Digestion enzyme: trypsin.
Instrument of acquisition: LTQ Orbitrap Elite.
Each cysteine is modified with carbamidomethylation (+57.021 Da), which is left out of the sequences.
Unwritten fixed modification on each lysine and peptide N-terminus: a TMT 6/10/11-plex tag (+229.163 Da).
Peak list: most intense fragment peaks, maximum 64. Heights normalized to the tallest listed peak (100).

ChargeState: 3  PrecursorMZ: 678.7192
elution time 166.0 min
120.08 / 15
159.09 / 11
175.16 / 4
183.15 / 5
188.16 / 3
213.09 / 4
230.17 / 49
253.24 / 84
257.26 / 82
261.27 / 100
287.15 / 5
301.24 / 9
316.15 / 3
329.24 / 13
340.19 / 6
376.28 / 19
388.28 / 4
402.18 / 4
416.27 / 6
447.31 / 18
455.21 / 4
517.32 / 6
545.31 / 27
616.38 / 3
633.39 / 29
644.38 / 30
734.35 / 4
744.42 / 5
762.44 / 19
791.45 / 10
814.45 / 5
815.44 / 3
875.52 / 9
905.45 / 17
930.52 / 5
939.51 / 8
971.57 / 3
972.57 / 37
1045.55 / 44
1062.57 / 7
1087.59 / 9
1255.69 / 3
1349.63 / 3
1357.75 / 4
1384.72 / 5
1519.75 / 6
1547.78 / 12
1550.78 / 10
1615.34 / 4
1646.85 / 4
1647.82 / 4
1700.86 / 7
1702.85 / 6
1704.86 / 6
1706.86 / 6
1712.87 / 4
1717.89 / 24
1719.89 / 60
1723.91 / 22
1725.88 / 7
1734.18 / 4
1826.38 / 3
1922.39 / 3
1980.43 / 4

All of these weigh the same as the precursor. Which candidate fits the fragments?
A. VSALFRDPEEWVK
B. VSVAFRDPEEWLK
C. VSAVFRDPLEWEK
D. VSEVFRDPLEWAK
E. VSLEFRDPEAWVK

VSEVFRDPLEWAK, choice D. Matches (b and y ions) = 3 for A, 3 for B, 3 for C, 13 for D and 3 for E.

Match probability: 0.99
Explained peaks: y1 = 376.28, y2 = 447.31, y3 = 633.39, y4 = 762.44, y5 = 875.52, y6 = 972.57, y7 = 1087.59, b1 = 329.24, b2 = 416.27, b3 = 545.31, b4 = 644.38, b5 = 791.45, b7 = 1062.57, y4-H2O = 744.42, b6-NH3 = 930.52, b7-NH3 = 1045.55, b9-NH3 = 1255.69, b10-NH3 = 1384.72, a1 = 301.24, a2 = 388.28, a3 = 517.32, SEV internal = 316.15, PLE internal = 340.19, DPLE internal = 455.21, imm(F) = 120.08, imm(W) = 159.09, whole tag = 230.17